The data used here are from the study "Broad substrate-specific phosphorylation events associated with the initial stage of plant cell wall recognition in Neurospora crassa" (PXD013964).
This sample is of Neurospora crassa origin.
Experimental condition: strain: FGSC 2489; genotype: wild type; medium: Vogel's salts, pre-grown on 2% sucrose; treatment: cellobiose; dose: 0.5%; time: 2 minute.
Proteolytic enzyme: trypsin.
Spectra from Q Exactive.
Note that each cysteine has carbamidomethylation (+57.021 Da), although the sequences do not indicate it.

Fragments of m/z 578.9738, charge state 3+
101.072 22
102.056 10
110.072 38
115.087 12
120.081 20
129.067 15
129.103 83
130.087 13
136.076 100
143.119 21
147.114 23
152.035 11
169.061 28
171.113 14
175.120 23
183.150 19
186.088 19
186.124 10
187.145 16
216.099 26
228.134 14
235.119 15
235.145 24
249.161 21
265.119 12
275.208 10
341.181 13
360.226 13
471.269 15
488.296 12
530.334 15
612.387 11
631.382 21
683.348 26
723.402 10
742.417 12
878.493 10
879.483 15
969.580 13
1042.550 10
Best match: GQSAPHGMPLQTGLNVK - 0.90
Modified residues: none; Calculated mass: 1733.8883 Da; Mass error: +6.5 ppm; Share of listed intensity explained: 37%; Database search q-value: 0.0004; Protein: AMP-dependent synthetase/ligase domain-containing protein (NCU01170, Q1K863); Precursor neutral mass: 1733.900 Da; Order not shown by the fragments: G1-Q2, S3-M8, P9-Q11, G13-L14, N15-V16
Matched peaks: 101.072 is imm. Q; 110.072 is imm. H; 129.103 is y1-H2O; 130.087 is y1-NH3; 147.114 is y1; 169.061 is b2-NH3; 186.088 is b2; 360.226 is y3; 530.334 is y5; 631.382 is y6; 742.417 is y7-NH3; 969.580 is y9